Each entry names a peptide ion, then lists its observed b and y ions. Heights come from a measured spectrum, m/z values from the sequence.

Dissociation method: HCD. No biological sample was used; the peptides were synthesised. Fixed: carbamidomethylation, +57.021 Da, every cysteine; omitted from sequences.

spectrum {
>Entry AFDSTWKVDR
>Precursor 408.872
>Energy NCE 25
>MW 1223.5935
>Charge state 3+
peak_mz & Relative intensity & annotation \\
175.119 & 71 & y1 \\
195.111 & 1 & y3^2 \\
219.113 & 85 & b2 \\
259.158 & 6 & y4^2 \\
290.146 & 28 & y2 \\
334.140 & 9 & b3 \\
352.198 & 52 & y5^2 \\
389.214 & 93 & y3 \\
402.722 & 90 & y6^2 \\
446.238 & 236 & y7^2 \\
503.751 & 999 & y8^2 \\
517.309 & 131 & y4 \\
577.285 & 453 & y9^2 \\
703.389 & 87 & y5 \\
804.436 & 28 & y6 \\
891.468 & 21 & y7 \\
1006.495 & 7 & y8 \\
}

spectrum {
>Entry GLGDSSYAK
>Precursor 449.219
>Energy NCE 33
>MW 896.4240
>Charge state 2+
peak_mz & Relative intensity & annotation \\
147.113 & 195 & y1 \\
171.113 & 273 & b2 \\
218.150 & 172 & y2 \\
228.134 & 48 & b3 \\
381.213 & 85 & y3 \\
468.245 & 57 & y4 \\
555.277 & 229 & y5 \\
670.304 & 91 & y6 \\
727.326 & 999 & y7 \\
}

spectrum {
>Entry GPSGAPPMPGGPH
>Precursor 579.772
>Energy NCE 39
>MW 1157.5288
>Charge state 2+
peak_mz & Relative intensity & annotation \\
155.081 & 158 & b2 \\
156.077 & 847 & y1 \\
242.114 & 160 & b3 \\
253.130 & 183 & y2 \\
299.135 & 43 & b4 \\
310.151 & 146 & y3 \\
367.172 & 100 & y4 \\
370.172 & 59 & b5 \\
395.189 & 132 & y8^2 \\
464.225 & 999 & y5 \\
595.266 & 109 & y6 \\
692.318 & 149 & y7 \\
789.371 & 559 & y8 \\
}

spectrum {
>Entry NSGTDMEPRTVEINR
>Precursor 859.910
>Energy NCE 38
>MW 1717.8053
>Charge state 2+
peak_mz & Relative intensity & annotation \\
175.119 & 354 & y1 \\
202.082 & 139 & b2 \\
289.162 & 35 & y2 \\
402.246 & 186 & y3 \\
492.783 & 999 & y8^2 \\
531.289 & 43 & y4 \\
622.824 & 520 & y10^2 \\
630.357 & 37 & y5 \\
731.405 & 119 & y6 \\
1317.574 & 91 & b12 \\
}

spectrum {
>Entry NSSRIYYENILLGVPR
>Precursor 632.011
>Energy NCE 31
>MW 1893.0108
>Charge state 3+
peak_mz & Relative intensity & annotation \\
175.119 & 50 & y1 \\
186.124 & 8 & y3^2 \\
202.082 & 33 & b2 \\
271.176 & 19 & y5^2 \\
272.172 & 135 & y2 \\
327.719 & 13 & y6^2 \\
361.185 & 25 & b6^2 \\
371.240 & 67 & y3 \\
428.262 & 999 & y4 \\
442.717 & 23 & b7^2 \\
445.215 & 38 & b4 \\
507.238 & 82 & b8^2 \\
541.346 & 937 & y5 \\
558.299 & 57 & b5 \\
564.259 & 198 & b9^2 \\
620.801 & 151 & b10^2 \\
654.430 & 796 & y6 \\
677.344 & 10 & b11^2 \\
721.363 & 165 & b6 \\
767.514 & 69 & y7 \\
803.459 & 7 & y13^2 \\
846.975 & 32 & y14^2 \\
881.557 & 72 & y8 \\
884.426 & 129 & b7 \\
890.491 & 17 & y15^2 \\
1010.599 & 17 & y9 \\
1013.469 & 236 & b8 \\
1127.512 & 583 & b9 \\
1240.596 & 180 & b10 \\
1353.680 & 52 & b11 \\
}

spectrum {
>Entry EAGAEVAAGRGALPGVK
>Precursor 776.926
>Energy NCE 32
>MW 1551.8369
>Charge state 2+
peak_mz & Relative intensity & annotation \\
147.113 & 241 & y1 \\
201.087 & 79 & b2 \\
246.181 & 112 & y2 \\
258.108 & 193 & b3 \\
303.203 & 52 & y3 \\
329.146 & 112 & b4 \\
400.255 & 999 & y4 \\
458.188 & 121 & b5 \\
463.283 & 9 & y10^2 \\
485.241 & 6 & b11^2 \\
498.801 & 26 & y11^2 \\
513.340 & 65 & y5 \\
520.760 & 23 & b12^2 \\
548.335 & 83 & y12^2 \\
557.257 & 56 & b6 \\
577.302 & 24 & b13^2 \\
612.857 & 30 & y13^2 \\
625.828 & 9 & b14^2 \\
628.294 & 32 & b7 \\
641.398 & 33 & y7 \\
648.375 & 36 & y14^2 \\
654.339 & 27 & b15^2 \\
676.886 & 126 & y15^2 \\
699.331 & 17 & b8 \\
703.873 & 19 & b16^2 \\
712.404 & 87 & y16^2 \\
854.521 & 126 & y9 \\
912.453 & 35 & b10 \\
925.558 & 178 & y10 \\
969.475 & 8 & b11 \\
996.595 & 380 & y11 \\
1040.512 & 107 & b12 \\
1095.663 & 197 & y12 \\
1153.596 & 535 & b13 \\
1224.706 & 143 & y13 \\
1250.649 & 9 & b14 \\
1295.743 & 21 & y14 \\
1307.670 & 78 & b15 \\
1352.765 & 51 & y15 \\
1406.739 & 80 & b16 \\
}

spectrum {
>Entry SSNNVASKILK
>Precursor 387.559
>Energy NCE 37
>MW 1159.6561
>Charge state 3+
peak_mz & Relative intensity & annotation \\
147.113 & 999 & y1 \\
175.071 & 420 & b2 \\
260.197 & 796 & y2 \\
289.114 & 50 & b3 \\
294.708 & 67 & y5^2 \\
330.226 & 158 & y6^2 \\
373.281 & 548 & y3 \\
379.760 & 22 & y7^2 \\
403.157 & 233 & b4 \\
436.782 & 20 & y8^2 \\
501.376 & 204 & y4 \\
502.226 & 84 & b5 \\
588.408 & 501 & y5 \\
659.445 & 991 & y6 \\
758.513 & 204 & y7 \\
872.556 & 39 & y8 \\
}

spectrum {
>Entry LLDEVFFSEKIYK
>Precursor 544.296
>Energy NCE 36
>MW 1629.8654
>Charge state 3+
peak_mz & Relative intensity & annotation \\
147.113 & 336 & y1 \\
227.175 & 347 & b2 \\
310.176 & 365 & y2 \\
342.202 & 102 & b3 \\
423.260 & 177 & y3 \\
457.753 & 114 & y7^2 \\
471.245 & 36 & b4 \\
531.287 & 208 & y8^2 \\
551.355 & 272 & y4 \\
580.821 & 41 & y9^2 \\
680.398 & 132 & y5 \\
702.856 & 45 & y11^2 \\
759.398 & 44 & y12^2 \\
767.430 & 713 & y6 \\
914.498 & 999 & y7 \\
1061.567 & 974 & y8 \\
1160.635 & 166 & y9 \\
1289.678 & 30 & y10 \\
}

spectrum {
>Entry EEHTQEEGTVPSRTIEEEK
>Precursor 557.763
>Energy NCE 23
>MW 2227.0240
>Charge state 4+
peak_mz & Relative intensity & annotation \\
147.113 & 22 & y1 \\
259.092 & 15 & b2 \\
276.155 & 15 & y2 \\
363.524 & 98 & y9^3 \\
377.654 & 20 & b6^2 \\
396.547 & 13 & y10^3 \\
442.175 & 62 & b7^2 \\
521.210 & 37 & b9^2 \\
544.783 & 999 & y9^2 \\
594.317 & 125 & y10^2 \\
625.258 & 16 & b5 \\
644.841 & 117 & y11^2 \\
673.352 & 531 & y12^2 \\
737.873 & 148 & y13^2 \\
754.300 & 47 & b6 \\
802.394 & 23 & y14^2 \\
1041.412 & 20 & b9 \\
}

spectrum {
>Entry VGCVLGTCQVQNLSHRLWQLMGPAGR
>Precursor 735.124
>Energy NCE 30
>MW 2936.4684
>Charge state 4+
peak_mz & Relative intensity & annotation \\
157.097 & 167 & b2 \\
175.119 & 153 & y1 \\
317.128 & 999 & b3 \\
400.230 & 54 & y4 \\
416.196 & 190 & b4 \\
457.252 & 180 & y5 \\
529.280 & 127 & b5 \\
586.302 & 91 & b6 \\
588.292 & 189 & y6 \\
642.853 & 106 & y11^2 \\
687.349 & 30 & b7 \\
697.706 & 45 & y18^3 \\
701.376 & 141 & y7 \\
711.383 & 172 & y12^2 \\
746.374 & 159 & b19^3 \\
751.049 & 113 & y19^3 \\
754.899 & 302 & y13^2 \\
784.732 & 201 & y20^3 \\
803.739 & 963 & y21^3 \\
811.441 & 124 & y14^2 \\
829.435 & 141 & y8 \\
841.434 & 988 & y22^3 \\
868.462 & 456 & y15^2 \\
874.457 & 236 & y23^3 \\
905.446 & 44 & b16^2 \\
932.492 & 423 & y16^2 \\
946.807 & 93 & y25^3 \\
982.026 & 370 & y17^2 \\
1015.514 & 85 & y9 \\
1046.055 & 167 & y18^2 \\
1126.070 & 129 & y19^2 \\
1205.105 & 234 & y21^2 \\
}

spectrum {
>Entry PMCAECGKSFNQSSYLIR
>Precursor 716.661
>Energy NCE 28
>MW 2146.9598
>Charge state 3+
peak_mz & Relative intensity & annotation \\
175.119 & 210 & y1 \\
229.101 & 157 & b2 \\
288.203 & 84 & y2 \\
389.131 & 142 & b3 \\
651.382 & 114 & y5 \\
700.370 & 199 & y12^2 \\
738.414 & 384 & y6 \\
780.385 & 252 & y13^2 \\
844.907 & 271 & y14^2 \\
866.473 & 198 & y7 \\
880.425 & 561 & y15^2 \\
960.441 & 999 & y16^2 \\
980.516 & 194 & y8 \\
1025.961 & 543 & y17^2 \\
1127.584 & 147 & y9 \\
1214.616 & 238 & y10 \\
}